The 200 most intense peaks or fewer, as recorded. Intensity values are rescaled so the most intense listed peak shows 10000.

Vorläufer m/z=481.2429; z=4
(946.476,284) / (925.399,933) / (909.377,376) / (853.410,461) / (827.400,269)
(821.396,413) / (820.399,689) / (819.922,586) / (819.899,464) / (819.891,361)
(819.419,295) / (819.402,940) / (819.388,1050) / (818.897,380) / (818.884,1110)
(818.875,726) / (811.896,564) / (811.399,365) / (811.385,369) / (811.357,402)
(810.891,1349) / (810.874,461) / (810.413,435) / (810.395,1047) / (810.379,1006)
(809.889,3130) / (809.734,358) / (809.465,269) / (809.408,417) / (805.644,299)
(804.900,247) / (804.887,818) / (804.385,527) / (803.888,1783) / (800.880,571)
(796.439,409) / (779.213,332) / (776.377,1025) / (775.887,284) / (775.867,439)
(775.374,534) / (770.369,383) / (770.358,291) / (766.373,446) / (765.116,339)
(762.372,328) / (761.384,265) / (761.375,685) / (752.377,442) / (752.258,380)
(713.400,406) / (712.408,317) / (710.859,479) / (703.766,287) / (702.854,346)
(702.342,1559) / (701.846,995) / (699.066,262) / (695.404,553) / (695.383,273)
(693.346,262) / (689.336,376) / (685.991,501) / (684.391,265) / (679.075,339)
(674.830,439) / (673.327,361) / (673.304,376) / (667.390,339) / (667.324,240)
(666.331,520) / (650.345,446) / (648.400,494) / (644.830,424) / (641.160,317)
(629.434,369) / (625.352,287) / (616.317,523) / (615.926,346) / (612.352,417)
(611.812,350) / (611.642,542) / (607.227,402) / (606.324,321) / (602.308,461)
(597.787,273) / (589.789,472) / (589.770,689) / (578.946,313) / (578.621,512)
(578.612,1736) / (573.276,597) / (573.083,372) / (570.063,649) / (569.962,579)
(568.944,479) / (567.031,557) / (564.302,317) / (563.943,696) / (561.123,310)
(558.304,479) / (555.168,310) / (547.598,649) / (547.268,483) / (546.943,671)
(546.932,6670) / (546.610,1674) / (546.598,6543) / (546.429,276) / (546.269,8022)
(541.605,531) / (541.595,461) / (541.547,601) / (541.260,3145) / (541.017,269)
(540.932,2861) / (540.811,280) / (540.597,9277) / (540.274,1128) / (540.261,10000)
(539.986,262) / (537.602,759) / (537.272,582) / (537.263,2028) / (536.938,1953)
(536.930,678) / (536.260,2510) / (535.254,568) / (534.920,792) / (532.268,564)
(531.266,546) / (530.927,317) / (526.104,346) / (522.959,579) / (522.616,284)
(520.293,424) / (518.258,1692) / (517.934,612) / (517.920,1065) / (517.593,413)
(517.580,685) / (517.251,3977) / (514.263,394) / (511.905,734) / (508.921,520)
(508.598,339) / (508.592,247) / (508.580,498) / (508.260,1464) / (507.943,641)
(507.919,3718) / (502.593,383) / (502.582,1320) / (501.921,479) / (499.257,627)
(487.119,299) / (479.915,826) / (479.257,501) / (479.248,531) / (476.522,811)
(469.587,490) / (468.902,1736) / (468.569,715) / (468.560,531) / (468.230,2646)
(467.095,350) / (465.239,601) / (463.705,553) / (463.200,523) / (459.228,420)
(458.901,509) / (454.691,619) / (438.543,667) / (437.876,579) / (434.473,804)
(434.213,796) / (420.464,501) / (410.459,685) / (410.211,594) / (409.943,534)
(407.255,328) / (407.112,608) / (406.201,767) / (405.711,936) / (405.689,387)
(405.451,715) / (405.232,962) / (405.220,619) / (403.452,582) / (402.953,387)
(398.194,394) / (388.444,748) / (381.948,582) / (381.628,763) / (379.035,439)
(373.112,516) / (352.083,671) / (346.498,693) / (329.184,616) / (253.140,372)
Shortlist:
1) DHRTYHDLRHAFSPVA [good, 95%]
Precursor mass error: +4.2 ppm
Intensity explained: 30%
Bonds covered: 10 of 15
Organism: Mus musculus
Precursor neutral mass: 1920.942 Da
Order not shown by the fragments: D1-Y5, L8-R9
Peak annotations:
405.689	b6^2
407.255	LRH internal
454.691	b7-NH3^2
463.200	b7^2
463.705	b7^2+i
468.230	b11^3
468.560	b11^3+i
468.569	b11^3+i
517.251	b12^3
546.269	b13^3
546.598	b13^3+i
546.932	b13^3+2i
547.268	b13^3+3i
578.612	b14^3
578.946	b14^3+i
597.787	b9^2
611.642	b15^3
616.317	y11-H2O^2
666.331	b10^2
673.304	b5
701.846	b11^2
702.342	b11^2+i
766.373	b12-H2O^2
775.374	b12^2
809.889	b13-H2O^2
810.379	b6
810.395	b13-H2O^2+i
810.891	b13-H2O^2+2i
811.399	b13-H2O^2+3i
818.884	b13^2
819.388	b13^2+i
819.891	b13^2+2i
820.399	b13^2+3i
925.399	b7

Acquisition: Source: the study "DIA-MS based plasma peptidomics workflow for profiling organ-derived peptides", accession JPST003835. Organism of origin: Mus musculus. Proteolytic digestion was not part of the sample preparation. Acquired on timsTOF HT.